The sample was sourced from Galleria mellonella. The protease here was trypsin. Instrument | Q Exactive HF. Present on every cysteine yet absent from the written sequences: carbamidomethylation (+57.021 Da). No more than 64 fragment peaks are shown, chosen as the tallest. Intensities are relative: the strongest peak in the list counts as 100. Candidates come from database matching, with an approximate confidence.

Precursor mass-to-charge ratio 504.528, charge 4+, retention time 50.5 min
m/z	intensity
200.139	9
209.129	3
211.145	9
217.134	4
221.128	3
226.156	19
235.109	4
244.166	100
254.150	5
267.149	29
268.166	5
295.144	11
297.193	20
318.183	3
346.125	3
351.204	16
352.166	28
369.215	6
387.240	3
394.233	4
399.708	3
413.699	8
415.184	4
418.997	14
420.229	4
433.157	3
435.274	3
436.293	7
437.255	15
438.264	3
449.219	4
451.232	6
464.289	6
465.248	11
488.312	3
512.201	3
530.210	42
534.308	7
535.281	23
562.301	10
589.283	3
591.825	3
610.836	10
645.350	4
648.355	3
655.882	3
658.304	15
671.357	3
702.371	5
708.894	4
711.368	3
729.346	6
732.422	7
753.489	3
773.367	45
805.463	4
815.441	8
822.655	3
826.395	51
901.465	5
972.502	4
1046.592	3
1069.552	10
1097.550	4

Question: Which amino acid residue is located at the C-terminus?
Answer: K, that is, lysine.

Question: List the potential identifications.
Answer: FFGLPLGTIPAKPSTEDPK
Chance of being right: 99%

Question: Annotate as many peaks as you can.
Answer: 244.17: y2, 589.28: y5, 773.37: y7, 901.47: y8, 451.23: y8 2+, 972.50: y9, 1069.55: y10, 535.28: y10 2+, 591.83: y11 2+, 295.14: b2, 352.17: b3, 465.25: b4, 562.30: b5, 226.16: y2-H2O, 658.30: y6-H2O, 815.44: b8-H2O, 267.15: a2, 437.26: a4, 534.31: a5, 200.14: int. AK, 211.15: int. LP, 268.17: int. GLP, 297.19: int. PAK, 318.18: int. FGL, 346.13: int. TED, 369.22: int. PLGT, 415.18: int. PSTE, 433.16: int. STED, 530.21: int. PSTED